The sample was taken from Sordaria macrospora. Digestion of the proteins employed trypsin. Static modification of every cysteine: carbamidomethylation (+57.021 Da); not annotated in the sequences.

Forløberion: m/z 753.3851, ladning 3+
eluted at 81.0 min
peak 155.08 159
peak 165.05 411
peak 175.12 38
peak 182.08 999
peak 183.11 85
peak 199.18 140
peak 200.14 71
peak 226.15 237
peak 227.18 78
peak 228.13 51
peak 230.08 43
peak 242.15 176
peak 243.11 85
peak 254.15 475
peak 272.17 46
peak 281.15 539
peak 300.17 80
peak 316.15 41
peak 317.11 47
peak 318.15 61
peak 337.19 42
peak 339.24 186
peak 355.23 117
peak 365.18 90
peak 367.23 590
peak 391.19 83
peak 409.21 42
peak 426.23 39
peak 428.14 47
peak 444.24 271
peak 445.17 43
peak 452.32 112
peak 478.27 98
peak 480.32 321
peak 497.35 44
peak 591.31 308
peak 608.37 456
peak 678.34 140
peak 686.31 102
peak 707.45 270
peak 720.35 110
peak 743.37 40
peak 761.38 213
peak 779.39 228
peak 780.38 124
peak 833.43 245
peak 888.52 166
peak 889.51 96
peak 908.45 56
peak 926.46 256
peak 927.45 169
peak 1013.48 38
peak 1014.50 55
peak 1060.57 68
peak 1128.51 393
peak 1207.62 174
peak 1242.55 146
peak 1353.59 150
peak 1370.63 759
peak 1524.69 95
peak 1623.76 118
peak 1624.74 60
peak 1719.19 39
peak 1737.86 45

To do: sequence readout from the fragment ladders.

Precursor record: m/z 753.3851 | charge 3+ | neutral mass 2257.133 Da.

Series: y; read from: C-terminus; start: water plus a proton (19.018):
y1 182.08: +163.06 = Y
y2 281.15: +99.07 = V
y3 409.21: +128.06 = Q
y? 888.52: +479.31 = residues not identified by this step
Last y ion to MH+: 1369.62 = residues not identified by this step

b series, read from the N-terminus, beginning at a proton (1.007):
b? 444.24: +443.23 = residues not identified by this step
b? 591.31: +147.07 = F
b? 678.34: +87.03 = S
b? 779.39: +101.05 = T
b? 926.46: +147.07 = F
b? 1013.48: +87.02 = S
b? 1128.51: +115.03 = D
b? 1242.55: +114.04 = N
b? 1370.63: +128.08 = Q
b? 1524.69: +154.06 = a gap that could be G + P
b? 1623.76: +99.07 = V

The complement of y 409.21 lies 226.18 from b 1623.76: a gap consistent with L/I + L/I

From these steps alone: [443.23]FSTFSDNQ[154.06]V[226.18]QVY.

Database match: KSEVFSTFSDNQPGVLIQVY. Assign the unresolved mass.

Gap 443.23 -> KSEV (443.238)
Gap 154.06 -> PG (154.074)
Gap 226.18 -> LI (226.168)
Calculated mass 2257.127 Da; observed 2257.133 Da.

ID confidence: very high
Annotation: 182.08 -> y(1), 281.15 -> y(2), 409.21 -> y(3), 888.52 -> y(8), 444.24 -> b(4), 591.31 -> b(5), 678.34 -> b(6), 779.39 -> b(7), 926.46 -> b(8), 1013.48 -> b(9), 1128.51 -> b(10), 1242.55 -> b(11), 1370.63 -> b(12), 1524.69 -> b(14), 1623.76 -> b(15), 391.19 -> y(3)-H2O, 426.23 -> b(4)-H2O, 761.38 -> b(7)-H2O, 908.45 -> b(8)-H2O, 1353.59 -> b(12)-NH3, 199.18 -> int(LI-CO), 200.14 -> int(QV-CO), 227.18 -> int(LI), 228.13 -> int(QV), 230.08 -> int(DN), 242.15 -> int(IQ), 243.11 -> int(NQ), 254.15 -> int(PGV), 316.15 -> int(SEV), 317.11 -> int(SDN), 355.23 -> int(LIQ), 367.23 -> int(PGVL), 445.17 -> int(SDNQ), 480.32 -> int(PGVLI), 608.37 -> int(PGVLIQ)